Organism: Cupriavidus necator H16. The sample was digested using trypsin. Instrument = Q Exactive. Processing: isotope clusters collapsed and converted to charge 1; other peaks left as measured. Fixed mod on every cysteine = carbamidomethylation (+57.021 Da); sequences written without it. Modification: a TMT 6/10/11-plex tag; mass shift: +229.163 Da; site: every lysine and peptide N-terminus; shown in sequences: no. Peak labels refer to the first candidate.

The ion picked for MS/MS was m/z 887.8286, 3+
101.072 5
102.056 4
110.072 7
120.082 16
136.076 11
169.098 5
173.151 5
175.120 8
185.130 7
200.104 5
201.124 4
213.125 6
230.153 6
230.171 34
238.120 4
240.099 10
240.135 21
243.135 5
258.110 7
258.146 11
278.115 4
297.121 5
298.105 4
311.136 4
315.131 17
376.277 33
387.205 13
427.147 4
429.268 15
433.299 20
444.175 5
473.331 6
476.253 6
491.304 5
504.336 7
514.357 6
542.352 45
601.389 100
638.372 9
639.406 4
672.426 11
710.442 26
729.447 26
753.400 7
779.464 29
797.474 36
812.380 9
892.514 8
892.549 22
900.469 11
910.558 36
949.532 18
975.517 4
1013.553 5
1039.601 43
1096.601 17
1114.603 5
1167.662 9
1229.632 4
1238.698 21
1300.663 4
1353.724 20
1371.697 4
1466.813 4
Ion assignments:
| m/z | ion |
|---|---|
| 376.277 | y1+ |
| 433.299 | y2+ |
| 504.336 | y3+ |
| 601.389 | y4+ |
| 672.426 | y5+ |
| 729.447 | y6+ |
| 892.514 | y7+ |
| 949.532 | y8+ |
| 1096.601 | y9+ |
| 429.268 | b2+ |
| 542.352 | b3+ |
| 639.406 | b4+ |
| 710.442 | b5+ |
| 797.474 | b6+ |
| 910.558 | b7+ |
| 1039.601 | b8+ |
| 1167.662 | b9+ |
| 1238.698 | b10+ |
| 1353.724 | b11+ |
| 1466.813 | b12+ |
| 779.464 | b6-H2O+ |
| 892.549 | b7-H2O+ |
| 514.357 | a3+ |
| 169.098 | int(PA) |
| 200.104 | int(QA) |
| 201.124 | int(SL) |
| 240.099 | int(EQ-H2O) |
| 240.135 | int(APA) |
| 243.135 | int(LE) |
| 258.110 | int(EQ) |
| 278.115 | int(GYG) |
| 315.131 | int(QAD) |
| 444.175 | int(EQAD) |
| 101.072 | Q immonium |
| 102.056 | E immonium |
| 120.082 | F immonium |
| 136.076 | Y immonium |
| 230.171 | whole tag |
Proposed sequence: AQLPASLEQADLVFGYGAPAGK (very strong)
Modifications: only the fixed ones; Theoretical neutral mass: 2660.4579 Da; Share of listed intensity explained: 81%; Neutral mass: 2660.464 Da